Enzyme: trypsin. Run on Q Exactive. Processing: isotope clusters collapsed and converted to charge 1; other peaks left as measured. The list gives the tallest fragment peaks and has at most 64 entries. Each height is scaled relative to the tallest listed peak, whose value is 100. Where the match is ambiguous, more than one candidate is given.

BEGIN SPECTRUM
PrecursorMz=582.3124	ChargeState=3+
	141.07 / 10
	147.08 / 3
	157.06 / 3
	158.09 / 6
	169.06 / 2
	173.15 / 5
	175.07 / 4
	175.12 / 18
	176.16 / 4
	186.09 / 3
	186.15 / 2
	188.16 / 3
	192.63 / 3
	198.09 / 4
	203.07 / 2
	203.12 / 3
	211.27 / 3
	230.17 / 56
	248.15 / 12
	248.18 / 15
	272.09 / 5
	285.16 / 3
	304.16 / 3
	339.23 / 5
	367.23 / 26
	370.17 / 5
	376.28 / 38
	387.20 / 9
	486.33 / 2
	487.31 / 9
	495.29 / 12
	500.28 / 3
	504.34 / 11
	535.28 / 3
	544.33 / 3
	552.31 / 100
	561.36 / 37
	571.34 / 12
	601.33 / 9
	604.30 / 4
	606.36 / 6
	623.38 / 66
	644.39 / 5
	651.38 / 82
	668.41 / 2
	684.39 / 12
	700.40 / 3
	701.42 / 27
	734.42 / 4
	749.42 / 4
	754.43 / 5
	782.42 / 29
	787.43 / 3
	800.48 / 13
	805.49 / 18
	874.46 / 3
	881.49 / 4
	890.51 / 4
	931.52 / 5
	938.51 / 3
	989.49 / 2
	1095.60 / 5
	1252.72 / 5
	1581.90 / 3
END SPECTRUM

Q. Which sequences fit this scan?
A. (tmt)-HQGVMVGMGQK(tmt)D (99%)

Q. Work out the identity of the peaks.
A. 230.17 (intact tag), 248.15 (b2^2+), 285.16 (int QGV), 339.23 (a1), 367.23 (b1), 495.29 (b2), 535.28 (b8^2+), 552.31 (b3), 623.38 (a4), 651.38 (b4), 754.43 (a5), 782.42 (b5), 881.49 (b6), 938.51 (b7)

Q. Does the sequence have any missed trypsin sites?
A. Total missed: 1 (after K11).

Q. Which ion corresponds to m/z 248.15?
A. Peak m/z 248.15 -> b2^2+: the first 2 residues (HQ), charge 2+.